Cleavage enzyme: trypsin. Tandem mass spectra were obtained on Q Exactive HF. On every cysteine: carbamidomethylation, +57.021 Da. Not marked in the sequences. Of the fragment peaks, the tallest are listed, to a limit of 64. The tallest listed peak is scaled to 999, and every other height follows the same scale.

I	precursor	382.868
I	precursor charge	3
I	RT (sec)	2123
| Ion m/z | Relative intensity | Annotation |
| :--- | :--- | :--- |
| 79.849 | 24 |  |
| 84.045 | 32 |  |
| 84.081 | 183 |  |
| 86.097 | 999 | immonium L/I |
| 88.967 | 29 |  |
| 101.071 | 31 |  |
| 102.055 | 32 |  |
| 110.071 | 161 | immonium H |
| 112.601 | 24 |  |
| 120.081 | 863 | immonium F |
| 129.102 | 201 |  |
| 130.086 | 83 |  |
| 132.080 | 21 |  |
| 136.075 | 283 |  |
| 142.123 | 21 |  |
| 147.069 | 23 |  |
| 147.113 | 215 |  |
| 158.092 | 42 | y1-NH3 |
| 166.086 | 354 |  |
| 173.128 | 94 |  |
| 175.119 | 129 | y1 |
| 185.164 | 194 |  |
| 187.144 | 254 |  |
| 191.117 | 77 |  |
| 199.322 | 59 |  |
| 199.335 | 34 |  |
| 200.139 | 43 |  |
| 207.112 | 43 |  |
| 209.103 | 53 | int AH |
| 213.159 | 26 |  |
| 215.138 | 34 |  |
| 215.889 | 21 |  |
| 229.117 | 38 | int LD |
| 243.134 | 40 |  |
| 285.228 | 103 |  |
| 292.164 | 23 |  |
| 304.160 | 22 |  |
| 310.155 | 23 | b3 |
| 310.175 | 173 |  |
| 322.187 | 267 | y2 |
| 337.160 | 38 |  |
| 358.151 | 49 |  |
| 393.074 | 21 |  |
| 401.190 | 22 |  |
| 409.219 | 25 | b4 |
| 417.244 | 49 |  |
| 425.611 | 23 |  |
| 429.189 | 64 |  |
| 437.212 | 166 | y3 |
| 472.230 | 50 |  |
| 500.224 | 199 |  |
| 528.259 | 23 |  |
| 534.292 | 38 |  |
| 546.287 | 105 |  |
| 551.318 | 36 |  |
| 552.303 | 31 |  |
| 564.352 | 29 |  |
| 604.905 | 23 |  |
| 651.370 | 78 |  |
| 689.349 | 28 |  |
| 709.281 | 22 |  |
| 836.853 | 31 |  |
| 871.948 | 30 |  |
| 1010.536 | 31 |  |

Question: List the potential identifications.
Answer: TAHVTSLDFR
P(correct): 95%

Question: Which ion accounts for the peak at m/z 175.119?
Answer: The ion y1 accounts for m/z 175.119: the last residue (R), charge 1+.

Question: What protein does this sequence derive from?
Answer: Calpain C (C02 family) (A0A3Q0KMT5), residues 730 to 739; number of other genes with the same peptide: 2.